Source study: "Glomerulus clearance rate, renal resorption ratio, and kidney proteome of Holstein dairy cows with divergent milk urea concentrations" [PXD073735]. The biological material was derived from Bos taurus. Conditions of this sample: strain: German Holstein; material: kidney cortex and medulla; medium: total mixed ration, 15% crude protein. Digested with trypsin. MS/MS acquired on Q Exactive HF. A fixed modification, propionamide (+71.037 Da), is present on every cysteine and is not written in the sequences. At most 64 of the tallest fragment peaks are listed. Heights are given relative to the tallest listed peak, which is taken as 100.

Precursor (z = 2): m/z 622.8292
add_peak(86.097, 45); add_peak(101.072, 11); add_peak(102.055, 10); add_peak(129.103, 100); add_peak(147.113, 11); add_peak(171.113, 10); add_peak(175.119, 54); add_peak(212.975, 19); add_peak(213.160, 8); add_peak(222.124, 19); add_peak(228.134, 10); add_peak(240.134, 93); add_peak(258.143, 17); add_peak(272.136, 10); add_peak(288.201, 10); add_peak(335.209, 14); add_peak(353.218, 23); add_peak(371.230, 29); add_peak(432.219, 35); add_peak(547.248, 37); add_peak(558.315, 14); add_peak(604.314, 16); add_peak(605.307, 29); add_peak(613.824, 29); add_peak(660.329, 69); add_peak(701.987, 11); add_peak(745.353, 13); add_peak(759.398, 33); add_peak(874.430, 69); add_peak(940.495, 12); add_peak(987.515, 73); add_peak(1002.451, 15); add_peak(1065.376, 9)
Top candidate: EKLDVLDQER (high, 99%)
Mods: none; Elemental formula: C52H89N15O20; Monoisotopic mass: 1243.6408 Da; Source protein: Spectrin alpha chain, non-erythrocytic 1 (SPTAN1, A0A3Q1N827); Residues: 1418-1427; Taxon: Bos taurus; Neutral mass: 1243.644 Da; Order not shown by the fragments: Q8-E9
Annotation:
86.097: immonium L/I
101.072: immonium Q
102.055: a1
175.119: y1
213.160: int VL
240.134: b2-18
258.143: b2
353.218: b3-18
371.230: b3
432.219: y3
547.248: y4
558.315: y9^2+
613.824: p-18^2+
660.329: y5
759.398: y6
874.430: y7
987.515: y8